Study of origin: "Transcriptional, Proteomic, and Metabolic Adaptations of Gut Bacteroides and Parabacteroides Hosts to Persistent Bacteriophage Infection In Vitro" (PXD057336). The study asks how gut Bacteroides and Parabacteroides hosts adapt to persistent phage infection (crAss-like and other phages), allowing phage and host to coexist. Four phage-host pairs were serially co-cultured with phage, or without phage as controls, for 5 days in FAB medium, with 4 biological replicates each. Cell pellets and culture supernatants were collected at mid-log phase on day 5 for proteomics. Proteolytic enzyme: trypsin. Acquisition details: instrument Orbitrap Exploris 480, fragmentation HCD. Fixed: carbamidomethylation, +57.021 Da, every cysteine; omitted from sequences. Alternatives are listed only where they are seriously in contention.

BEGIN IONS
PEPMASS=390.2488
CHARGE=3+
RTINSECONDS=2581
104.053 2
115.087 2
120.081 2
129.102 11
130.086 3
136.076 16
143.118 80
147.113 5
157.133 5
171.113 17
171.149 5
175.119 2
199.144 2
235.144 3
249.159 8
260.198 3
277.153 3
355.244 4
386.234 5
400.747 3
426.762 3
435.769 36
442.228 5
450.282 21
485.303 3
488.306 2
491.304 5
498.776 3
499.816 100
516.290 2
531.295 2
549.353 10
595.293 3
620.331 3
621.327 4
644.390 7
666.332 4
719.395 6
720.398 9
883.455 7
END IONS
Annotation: y1 147.113; y3 450.282; y5 644.390; y6^2 400.747; y8^2 499.816; y9^2 549.353; b2 171.113; y1-H2O 129.102; y1-NH3 130.086; y8-NH3^2 491.304; a2 143.118; internal VV-CO 171.149; internal VV 199.144; internal VVR 355.244; imm(F) 120.081
Best hit: AVVVRPPFRK
Posterior probability: 0.99
PTMs: none
Error: +0.4 ppm
Matched intensity: 66%
Source protein: Aminomethyltransferase (gcvT, A0A6N2WRB9)
Species: Bacteroides intestinalis
Precursor neutral mass: 1167.725 Da
Residues whose order the peaks leave open: F8-R9